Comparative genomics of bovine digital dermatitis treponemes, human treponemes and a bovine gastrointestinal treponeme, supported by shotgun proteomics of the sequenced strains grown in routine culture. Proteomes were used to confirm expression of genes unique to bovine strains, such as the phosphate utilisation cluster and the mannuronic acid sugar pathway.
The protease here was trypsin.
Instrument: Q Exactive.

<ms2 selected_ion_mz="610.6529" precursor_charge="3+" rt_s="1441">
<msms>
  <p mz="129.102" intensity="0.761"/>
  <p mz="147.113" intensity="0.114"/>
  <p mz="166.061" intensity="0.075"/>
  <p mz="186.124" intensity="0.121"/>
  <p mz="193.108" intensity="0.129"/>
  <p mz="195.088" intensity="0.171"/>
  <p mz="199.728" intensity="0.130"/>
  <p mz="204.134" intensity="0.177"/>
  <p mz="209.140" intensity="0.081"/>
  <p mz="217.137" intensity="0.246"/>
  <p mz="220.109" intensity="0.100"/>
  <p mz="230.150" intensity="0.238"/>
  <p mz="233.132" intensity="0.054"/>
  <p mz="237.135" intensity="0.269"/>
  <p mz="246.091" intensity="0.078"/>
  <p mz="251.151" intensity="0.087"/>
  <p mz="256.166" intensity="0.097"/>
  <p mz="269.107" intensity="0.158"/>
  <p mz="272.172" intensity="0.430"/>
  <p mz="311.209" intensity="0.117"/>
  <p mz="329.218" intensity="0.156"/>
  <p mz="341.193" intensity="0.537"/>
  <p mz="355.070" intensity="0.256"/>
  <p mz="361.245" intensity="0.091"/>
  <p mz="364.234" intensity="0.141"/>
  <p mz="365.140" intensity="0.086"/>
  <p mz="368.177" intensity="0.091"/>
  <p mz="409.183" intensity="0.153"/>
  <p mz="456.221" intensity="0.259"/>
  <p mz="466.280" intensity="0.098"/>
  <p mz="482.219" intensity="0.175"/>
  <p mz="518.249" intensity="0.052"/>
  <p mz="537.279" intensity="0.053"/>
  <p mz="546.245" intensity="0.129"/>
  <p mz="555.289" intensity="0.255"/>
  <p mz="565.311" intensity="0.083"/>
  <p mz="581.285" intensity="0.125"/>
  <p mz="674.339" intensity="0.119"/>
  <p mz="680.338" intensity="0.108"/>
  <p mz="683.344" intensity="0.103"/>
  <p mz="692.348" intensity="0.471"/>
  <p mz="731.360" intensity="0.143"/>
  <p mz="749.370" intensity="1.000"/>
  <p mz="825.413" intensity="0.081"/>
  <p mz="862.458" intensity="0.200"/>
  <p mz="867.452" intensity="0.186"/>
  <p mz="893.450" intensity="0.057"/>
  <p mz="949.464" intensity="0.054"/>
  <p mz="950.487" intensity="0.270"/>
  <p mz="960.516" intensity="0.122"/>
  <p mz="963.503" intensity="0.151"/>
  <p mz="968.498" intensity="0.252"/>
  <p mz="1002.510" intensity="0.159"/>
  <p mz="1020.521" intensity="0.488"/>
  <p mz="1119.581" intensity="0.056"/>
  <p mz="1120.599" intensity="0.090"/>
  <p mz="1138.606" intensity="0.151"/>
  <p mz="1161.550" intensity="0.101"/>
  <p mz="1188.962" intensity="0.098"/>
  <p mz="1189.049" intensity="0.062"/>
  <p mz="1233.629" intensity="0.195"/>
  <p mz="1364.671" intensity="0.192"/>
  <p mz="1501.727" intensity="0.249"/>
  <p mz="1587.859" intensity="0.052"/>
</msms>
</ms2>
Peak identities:
| m/z | ion |
|---|---|
| 129.10 | y1-H2O |
| 147.11 | y1 |
| 186.12 | y2-H2O |
| 195.09 | GH internal |
| 204.13 | y2 |
| 209.14 | VH-CO internal |
| 230.15 | b2 |
| 237.14 | VH internal |
| 246.09 | MN internal |
| 269.11 | HM internal |
| 311.21 | b3-H2O |
| 329.22 | b3 |
| 341.19 | y3 |
| 368.18 | VHM internal |
| 409.18 | GHVD internal |
| 456.22 | y4 |
| 466.28 | b4 |
| 482.22 | VHMN internal |
| 537.28 | y5-H2O |
| 555.29 | y5 |
| 674.34 | y6-H2O |
| 692.35 | y6 |
| 731.36 | y7-H2O |
| 749.37 | y7 |
| 862.46 | y8 |
| 867.45 | b8 |
| 950.49 | b9-H2O |
| 963.50 | y9 |
| 968.50 | b9 |
| 1002.51 | y10-H2O |
| 1020.52 | y10 |
| 1120.60 | b11-H2O |
| 1138.61 | b11 |
| 1233.63 | y12 |
| 1364.67 | y13 |
| 1501.73 | y14 |
Sequence: TKVHMNVGTIGHVDHGK
ID confidence: 99%
Also possible: none close
Modified residues: none
Formula: C78H128N26O23S
Monoisotopic mass: 1828.9366 Da
Error: +0.1 ppm
Intensity explained: 72%
Stretches of unproven order: T1-K2, N6-V7